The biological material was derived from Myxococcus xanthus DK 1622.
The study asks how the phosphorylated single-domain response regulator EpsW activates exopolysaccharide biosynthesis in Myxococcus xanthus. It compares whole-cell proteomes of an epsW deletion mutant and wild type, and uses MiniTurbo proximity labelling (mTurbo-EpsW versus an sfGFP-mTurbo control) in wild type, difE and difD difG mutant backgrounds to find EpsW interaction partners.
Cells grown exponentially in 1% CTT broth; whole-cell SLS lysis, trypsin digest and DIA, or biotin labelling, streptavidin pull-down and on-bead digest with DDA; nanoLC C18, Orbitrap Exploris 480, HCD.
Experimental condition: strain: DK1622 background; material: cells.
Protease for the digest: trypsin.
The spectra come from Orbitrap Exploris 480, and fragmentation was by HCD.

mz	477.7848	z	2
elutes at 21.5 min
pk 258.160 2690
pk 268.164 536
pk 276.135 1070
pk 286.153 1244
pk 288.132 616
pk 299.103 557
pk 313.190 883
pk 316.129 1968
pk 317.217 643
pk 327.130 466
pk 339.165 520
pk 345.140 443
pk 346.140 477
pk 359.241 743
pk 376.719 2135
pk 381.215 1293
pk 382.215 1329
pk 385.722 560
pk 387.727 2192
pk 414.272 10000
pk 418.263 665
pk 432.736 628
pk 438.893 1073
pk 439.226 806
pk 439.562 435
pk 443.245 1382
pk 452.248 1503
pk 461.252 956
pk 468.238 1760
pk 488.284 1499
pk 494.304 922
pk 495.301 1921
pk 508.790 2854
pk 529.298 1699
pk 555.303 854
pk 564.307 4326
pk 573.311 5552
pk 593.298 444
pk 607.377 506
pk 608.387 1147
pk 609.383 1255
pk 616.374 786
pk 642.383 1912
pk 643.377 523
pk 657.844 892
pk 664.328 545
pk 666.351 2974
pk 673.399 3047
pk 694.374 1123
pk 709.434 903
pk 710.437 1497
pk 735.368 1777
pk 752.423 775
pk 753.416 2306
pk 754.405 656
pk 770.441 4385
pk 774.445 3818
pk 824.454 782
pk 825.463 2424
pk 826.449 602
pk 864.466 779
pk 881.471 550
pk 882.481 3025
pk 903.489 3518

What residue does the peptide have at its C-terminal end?
Lysine, i.e. K.

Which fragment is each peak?
* 414.272 = y4
* 770.441 = y7
* 753.416 = y7-17
* 376.719 = y7-18^2
* 642.383 = y6
* 529.298 = y5
* 313.190 = b3
* 752.423 = y7-18
* 317.217 = y3
* 385.722 = y7^2
* 268.164 = PGL internal

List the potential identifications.
AIQLDPGLK (99%)
Further peaks fit a co-eluting peptide: VWELETGKELAR [z=3] - b2 286.153, y3 359.241, y4 488.284, y5 616.374, y6 673.399, y7 774.445, y8 903.489